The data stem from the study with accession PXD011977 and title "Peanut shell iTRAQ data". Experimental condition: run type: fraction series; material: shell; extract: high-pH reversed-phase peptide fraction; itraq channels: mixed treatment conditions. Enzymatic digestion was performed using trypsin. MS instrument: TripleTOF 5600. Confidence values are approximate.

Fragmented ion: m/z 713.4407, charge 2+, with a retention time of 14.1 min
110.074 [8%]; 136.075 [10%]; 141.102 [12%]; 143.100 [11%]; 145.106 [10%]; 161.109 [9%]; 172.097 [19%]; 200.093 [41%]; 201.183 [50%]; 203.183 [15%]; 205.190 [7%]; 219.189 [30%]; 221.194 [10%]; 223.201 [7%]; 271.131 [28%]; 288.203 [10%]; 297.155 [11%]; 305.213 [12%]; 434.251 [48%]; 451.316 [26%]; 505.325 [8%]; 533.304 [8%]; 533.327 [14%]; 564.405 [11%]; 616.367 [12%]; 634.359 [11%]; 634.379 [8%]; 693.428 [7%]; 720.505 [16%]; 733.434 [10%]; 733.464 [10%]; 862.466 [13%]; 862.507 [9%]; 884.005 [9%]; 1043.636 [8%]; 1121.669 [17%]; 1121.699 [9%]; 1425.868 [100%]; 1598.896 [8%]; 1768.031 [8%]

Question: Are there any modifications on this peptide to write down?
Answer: Yes; an iTRAQ 8-plex tag on the N-terminus and an iTRAQ 8-plex tag on K7.

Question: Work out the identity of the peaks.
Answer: [(451.316, "y1 +K[+304.2054]"), (564.405, "y2 +L"), (693.428, "y3 +E"), (434.251, "b1 +[+304.2054]-E"), (533.327, "b2 +V"), (634.379, "b3 +T"), (733.434, "b4 +V"), (862.466, "b5 +E"), (616.367, "b3-H2O"), (505.325, "a2"), (1425.868, "precursor"), (305.213, "intact tag")]

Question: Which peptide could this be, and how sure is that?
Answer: [+304.2054]-EVTVELK[+304.2054]
Confidence: 0.99

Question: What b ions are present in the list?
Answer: b1, b2, b3, b4 and b5.

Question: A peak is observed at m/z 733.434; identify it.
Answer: mz=733.434; ion=b4; description=the first 4 residues (EVTV), charge 1+